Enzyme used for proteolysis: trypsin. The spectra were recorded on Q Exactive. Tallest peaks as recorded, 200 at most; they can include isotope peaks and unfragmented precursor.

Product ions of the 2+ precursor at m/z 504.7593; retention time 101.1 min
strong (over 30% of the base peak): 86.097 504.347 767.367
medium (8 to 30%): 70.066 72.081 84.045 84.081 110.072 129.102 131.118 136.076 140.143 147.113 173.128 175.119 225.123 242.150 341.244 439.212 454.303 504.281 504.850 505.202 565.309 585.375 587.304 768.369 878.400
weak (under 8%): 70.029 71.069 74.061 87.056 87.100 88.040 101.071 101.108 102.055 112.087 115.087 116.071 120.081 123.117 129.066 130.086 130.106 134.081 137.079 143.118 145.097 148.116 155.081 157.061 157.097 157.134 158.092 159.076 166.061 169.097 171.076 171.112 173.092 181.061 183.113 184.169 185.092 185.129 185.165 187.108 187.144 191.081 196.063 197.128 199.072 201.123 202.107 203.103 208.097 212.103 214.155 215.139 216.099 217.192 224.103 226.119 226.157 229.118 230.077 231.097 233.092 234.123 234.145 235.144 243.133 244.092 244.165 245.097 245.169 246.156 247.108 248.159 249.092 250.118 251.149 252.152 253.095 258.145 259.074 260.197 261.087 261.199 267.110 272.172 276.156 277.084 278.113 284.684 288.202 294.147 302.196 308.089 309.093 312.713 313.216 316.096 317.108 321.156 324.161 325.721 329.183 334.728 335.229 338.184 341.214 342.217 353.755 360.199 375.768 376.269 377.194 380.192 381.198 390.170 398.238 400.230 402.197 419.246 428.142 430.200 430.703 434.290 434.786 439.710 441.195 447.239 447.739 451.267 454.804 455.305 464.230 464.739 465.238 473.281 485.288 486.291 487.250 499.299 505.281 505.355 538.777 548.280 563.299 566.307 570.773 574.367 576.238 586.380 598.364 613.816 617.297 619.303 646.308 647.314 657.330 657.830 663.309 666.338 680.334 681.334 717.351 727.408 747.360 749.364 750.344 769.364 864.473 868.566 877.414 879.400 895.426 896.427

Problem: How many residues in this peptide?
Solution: 8 residues long.

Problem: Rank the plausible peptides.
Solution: LQSDNLYR (99%)

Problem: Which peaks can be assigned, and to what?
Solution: immonium Q-NH3 = 84.05, immonium L/I = 86.10, immonium N = 87.06, immonium L/I 13C = 87.10, immonium D = 88.04, immonium Q = 101.07, immonium R-NH3 = 112.09, immonium Y = 136.08, immonium Y 13C = 137.08, y1-NH3 = 158.09, y1 = 175.12, a2 = 214.16, b2-NH3 = 225.12, b2 = 242.15, int. SDN = 317.11, y2-NH3 = 321.16, b3 = 329.18, y2 = 338.18, y7-H2O(2+) = 439.21, y7-H2O(2+) 13C = 439.71, y3 = 451.27, y4-NH3 = 548.28, y4 = 565.31, y5-NH3 = 663.31, y5 = 680.33, y5 13C = 681.33, y6-H2O = 749.36, y6-NH3 = 750.34, y6 = 767.37, y6 13C = 768.37, y7-H2O = 877.41, y7-NH3 = 878.40, y7-NH3 13C = 879.40, y7 = 895.43, y7 13C = 896.43

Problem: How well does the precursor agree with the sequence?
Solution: That is an error of +0.4 ppm, since the calculated m/z is 504.7591.

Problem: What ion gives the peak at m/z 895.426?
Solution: m/z: 895.426 | Ion: y7 | Description: the last 7 residues (QSDNLYR), charge 1+

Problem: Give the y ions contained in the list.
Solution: y1, y2, y3, y4, y5, y6 and y7.